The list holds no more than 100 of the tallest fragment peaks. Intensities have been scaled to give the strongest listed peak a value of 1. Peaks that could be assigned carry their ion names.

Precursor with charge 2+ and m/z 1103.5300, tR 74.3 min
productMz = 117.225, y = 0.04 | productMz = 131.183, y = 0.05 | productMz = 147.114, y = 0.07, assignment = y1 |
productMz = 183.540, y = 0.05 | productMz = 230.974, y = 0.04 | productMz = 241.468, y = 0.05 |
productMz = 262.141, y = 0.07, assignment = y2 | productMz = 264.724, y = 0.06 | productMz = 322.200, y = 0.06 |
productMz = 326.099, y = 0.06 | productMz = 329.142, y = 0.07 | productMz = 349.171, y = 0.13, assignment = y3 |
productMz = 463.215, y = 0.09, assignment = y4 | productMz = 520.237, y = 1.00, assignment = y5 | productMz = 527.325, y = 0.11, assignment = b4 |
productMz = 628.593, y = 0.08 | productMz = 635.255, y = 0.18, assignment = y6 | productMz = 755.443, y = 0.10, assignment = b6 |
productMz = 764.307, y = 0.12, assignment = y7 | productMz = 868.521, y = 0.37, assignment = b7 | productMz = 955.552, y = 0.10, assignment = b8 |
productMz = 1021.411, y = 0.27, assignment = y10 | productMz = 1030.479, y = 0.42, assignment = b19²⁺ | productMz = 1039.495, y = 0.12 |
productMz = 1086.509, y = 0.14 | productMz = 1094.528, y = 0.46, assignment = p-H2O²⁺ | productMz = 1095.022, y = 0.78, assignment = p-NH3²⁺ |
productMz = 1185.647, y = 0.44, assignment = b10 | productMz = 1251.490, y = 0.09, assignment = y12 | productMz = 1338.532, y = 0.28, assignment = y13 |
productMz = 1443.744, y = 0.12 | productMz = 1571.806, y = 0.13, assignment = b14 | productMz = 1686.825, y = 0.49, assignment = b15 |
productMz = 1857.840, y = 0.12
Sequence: RKLEEVLSTEGAEEN[+0.9840]GNSDK [confident]
Monoisotopic mass: 2205.0397 Da | Precursor mass error: +2.6 ppm | Intensity explained: 84% | Backbone bonds with an ion: 12 of 19 | Species: Homo sapiens | Measured neutral mass: 2205.045 Da

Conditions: The specimen is from Homo sapiens. Conditions of this sample: strain: HEK293T; material: cells; method: Q Exactive, data-dependent MS/MS. Proteins were proteolysed with trypsin. Fragmentation was done with HCD.